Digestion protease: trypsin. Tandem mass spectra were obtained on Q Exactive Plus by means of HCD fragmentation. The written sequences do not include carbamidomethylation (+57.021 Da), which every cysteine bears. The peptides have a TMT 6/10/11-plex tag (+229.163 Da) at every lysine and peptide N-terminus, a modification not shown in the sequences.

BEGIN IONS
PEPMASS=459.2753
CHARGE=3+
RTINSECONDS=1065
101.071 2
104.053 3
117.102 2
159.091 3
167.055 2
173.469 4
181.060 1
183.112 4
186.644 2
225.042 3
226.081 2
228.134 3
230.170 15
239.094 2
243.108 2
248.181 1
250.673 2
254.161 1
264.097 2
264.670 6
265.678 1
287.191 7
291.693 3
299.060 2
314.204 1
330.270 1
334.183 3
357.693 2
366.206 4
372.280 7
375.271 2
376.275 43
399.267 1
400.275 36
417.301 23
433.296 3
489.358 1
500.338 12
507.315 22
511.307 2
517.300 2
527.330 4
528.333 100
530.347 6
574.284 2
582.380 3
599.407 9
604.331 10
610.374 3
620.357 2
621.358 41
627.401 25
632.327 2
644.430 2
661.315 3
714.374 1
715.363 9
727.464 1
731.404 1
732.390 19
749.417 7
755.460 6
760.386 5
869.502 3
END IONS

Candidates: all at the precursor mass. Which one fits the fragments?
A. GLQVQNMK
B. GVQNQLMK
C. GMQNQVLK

Answer: A, GLQVQNMK. Matched b and y ions per candidate: 11 for A, 5 for B and 3 for C.

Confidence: high
Ions assigned: 376.28 y1 | 507.32 y2 | 254.16 y2^2 | 621.36 y3 | 749.42 y4 | 287.19 b1 | 400.28 b2 | 528.33 b3 | 627.40 b4 | 755.46 b5 | 869.50 b6 | 604.33 y3-17 | 731.40 y4-18 | 732.39 y4-17 | 511.31 b3-17 | 610.37 b4-17 | 372.28 a2 | 500.34 a3 | 599.41 a4 | 727.46 a5 | 228.13 int(QV) | 243.11 int(QN) | 101.07 imm. Q | 104.05 imm. M | 230.17 whole tag